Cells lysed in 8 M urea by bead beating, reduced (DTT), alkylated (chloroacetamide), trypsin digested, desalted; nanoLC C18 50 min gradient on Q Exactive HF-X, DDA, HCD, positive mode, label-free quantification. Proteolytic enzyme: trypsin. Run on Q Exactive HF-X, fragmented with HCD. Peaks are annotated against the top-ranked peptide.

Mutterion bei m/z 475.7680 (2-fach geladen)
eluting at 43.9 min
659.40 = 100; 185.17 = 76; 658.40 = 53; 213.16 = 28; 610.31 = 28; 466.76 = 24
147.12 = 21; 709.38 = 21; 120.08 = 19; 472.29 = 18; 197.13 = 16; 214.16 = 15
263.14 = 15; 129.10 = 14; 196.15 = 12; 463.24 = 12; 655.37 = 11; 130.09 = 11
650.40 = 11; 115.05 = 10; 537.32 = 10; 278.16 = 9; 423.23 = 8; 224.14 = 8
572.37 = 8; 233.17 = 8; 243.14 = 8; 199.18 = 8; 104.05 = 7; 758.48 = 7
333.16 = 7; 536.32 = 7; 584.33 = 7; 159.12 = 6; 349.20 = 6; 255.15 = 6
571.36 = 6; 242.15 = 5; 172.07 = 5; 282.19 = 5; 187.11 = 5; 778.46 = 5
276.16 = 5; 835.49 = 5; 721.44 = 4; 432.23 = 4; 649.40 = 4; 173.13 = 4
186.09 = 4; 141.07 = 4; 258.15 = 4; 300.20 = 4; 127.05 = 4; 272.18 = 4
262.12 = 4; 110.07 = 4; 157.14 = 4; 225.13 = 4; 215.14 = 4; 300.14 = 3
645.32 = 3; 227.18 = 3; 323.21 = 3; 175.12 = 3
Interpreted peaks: 147.12 [y1] | 278.16 [y2] | 349.20 [y3] | 463.24 [y4] | 610.31 [y5] | 709.38 [y6] | 242.15 [b2] | 129.10 [y1-H2O] | 130.09 [y1-NH3] | 224.14 [b2-H2O] | 225.13 [b2-NH3] | 323.21 [b3-H2O] | 584.33 [b5-H2O] | 655.37 [b6-H2O] | 214.16 [a2] | 466.76 [prec-H2O^2] | 333.16 [internal-FNA] | 432.23 [internal-VFNA] | 104.05 [immonium M] | 120.08 [immonium F]
Sequences that fit:
* QLVFNAMK, probability 99%
Chemical formula: C43H71N11O11S
Theoretical neutral mass: 949.5055 Da
Mass error: +16.7 ppm
Explained intensity: 31%
Bonds covered: 6 of 7
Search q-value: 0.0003
Protein match: LacI family transcriptional regulator (BTBSAS_20211, A0A1D2KQB7)
Protein's organism: Brochothrix thermosphacta
Precursor neutral mass: 949.521 Da
Stretches of unproven order: Q1-L2
Probably co-isolated: GGGGALLFEK (2+), giving 115.05 [b2] | 172.07 [b3] | 276.16 [y2] | 300.14 [b5] | 423.23 [y3] | 536.32 [y4] | 649.40 [y5]